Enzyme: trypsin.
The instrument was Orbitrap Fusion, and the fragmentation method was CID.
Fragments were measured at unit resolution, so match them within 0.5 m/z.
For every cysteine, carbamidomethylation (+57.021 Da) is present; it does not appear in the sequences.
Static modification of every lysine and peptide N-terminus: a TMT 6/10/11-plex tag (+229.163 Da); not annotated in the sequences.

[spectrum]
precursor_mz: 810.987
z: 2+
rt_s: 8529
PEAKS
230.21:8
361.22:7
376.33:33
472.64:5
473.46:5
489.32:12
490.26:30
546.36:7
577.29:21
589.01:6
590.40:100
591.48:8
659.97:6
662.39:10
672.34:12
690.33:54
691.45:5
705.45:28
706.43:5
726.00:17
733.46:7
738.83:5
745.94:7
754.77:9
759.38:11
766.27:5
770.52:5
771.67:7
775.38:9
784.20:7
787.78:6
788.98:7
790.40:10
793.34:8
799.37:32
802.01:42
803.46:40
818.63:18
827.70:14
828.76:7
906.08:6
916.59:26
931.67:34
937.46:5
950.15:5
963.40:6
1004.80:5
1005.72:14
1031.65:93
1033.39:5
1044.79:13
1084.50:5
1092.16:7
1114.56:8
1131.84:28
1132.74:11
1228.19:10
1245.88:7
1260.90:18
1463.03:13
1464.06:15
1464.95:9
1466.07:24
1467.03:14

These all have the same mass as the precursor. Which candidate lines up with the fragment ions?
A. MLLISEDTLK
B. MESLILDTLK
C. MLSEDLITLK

B = MESLILDTLK.

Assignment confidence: very high, 99%
Peak labels: 361.22 (b1) | 376.33 (y1) | 489.32 (y2) | 490.26 (b2) | 577.29 (b3) | 590.40 (y3) | 591.48 (y3 13C) | 662.39 (a4) | 672.34 (b4-H2O) | 690.33 (b4) | 691.45 (b4 13C) | 705.45 (y4) | 706.43 (y4 13C) | 802.01 (precursor-H2O++) | 803.46 (b5) | 818.63 (y5) | 916.59 (b6) | 931.67 (y6) | 1031.65 (b7) | 1044.79 (y7) | 1114.56 (b8-H2O) | 1131.84 (y8) | 1245.88 (b9) | 1260.90 (y9)